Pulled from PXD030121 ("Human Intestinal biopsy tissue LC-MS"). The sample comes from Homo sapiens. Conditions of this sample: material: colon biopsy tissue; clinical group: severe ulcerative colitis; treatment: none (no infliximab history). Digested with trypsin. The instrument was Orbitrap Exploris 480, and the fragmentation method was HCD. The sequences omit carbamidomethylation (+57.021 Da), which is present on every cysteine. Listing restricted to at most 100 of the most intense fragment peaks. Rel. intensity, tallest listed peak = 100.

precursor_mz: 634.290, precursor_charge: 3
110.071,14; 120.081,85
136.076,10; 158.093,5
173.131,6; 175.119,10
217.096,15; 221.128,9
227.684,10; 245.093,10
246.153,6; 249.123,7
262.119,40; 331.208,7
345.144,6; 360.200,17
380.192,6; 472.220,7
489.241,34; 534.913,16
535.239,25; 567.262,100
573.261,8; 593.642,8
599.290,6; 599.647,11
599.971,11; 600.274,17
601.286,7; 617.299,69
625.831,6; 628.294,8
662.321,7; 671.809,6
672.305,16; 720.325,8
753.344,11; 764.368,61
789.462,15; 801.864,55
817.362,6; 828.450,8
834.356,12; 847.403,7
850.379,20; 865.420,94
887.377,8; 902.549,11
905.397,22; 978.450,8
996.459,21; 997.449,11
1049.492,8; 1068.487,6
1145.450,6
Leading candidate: FNLDTENAMTFQENAR
Confidence: 99%
Elemental formula: C80H121N23O29S
Matched intensity: 57%
Protein match: Integrin alpha-M (ITGAM, P11215)
Location: 17-32
Organism: Homo sapiens
Termini: one end was not made by the enzyme
Residues the ladder does not order: F1-N2, L3-E6
Fragment ions: 175.119: y1, 246.153: y2, 360.200: y3, 489.241: y4, 617.299: y5, 764.368: y6, 865.420: y7, 996.459: y8, 262.119: b2, 720.325: b6, 834.356: b7, 905.397: b8, 158.093: y1-NH3, 599.290: y5-H2O, 600.274: y5-NH3, 847.403: y7-H2O, 978.450: y8-H2O, 1049.492: y9-H2O, 245.093: b2-NH3, 472.220: b4-H2O, 573.261: b5-H2O, 887.377: b8-H2O, 628.294: precursor-H2O+++, 221.128: internal TF-CO, 249.123: internal TF, 120.081: imm F